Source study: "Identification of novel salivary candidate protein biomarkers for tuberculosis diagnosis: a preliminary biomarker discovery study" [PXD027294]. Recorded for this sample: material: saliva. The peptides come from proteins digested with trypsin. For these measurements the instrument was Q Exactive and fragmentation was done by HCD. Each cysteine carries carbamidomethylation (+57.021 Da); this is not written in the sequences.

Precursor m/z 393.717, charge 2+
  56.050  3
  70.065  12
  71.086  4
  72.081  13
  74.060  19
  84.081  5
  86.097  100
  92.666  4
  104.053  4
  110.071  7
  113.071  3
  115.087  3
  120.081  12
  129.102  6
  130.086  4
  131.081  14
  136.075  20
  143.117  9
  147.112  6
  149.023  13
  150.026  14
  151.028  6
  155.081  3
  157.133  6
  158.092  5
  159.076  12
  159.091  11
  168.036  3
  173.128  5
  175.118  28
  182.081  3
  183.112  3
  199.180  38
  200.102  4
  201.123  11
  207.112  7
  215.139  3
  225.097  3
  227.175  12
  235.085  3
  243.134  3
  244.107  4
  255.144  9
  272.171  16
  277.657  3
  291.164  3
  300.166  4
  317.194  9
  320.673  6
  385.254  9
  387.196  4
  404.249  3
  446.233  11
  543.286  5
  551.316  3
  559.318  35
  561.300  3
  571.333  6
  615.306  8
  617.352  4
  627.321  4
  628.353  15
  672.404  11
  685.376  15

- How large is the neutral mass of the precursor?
  785.419 Da; that is (m/z − 1.00728) times 2.

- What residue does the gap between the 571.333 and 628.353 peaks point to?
  They sit 57.020 apart, and that matches glycine (G) (residue mass 57.021).

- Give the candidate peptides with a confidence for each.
  TGGWIPR
Match probability: 0.99
Could also be: n/a

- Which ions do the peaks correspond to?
  * 70.065 = imm(P)
* 74.060 = a1
* 86.097 = imm(L/I)
* 131.081 = a2
* 158.092 = y1-17
* 159.076 = b2
* 159.091 = imm(W)
* 175.118 = y1
* 244.107 = int GW
* 255.144 = y2-17
* 272.171 = y2
* 277.657 = y4-17^2+
* 385.254 = y3
* 571.333 = y4
* 628.353 = y5
* 685.376 = y6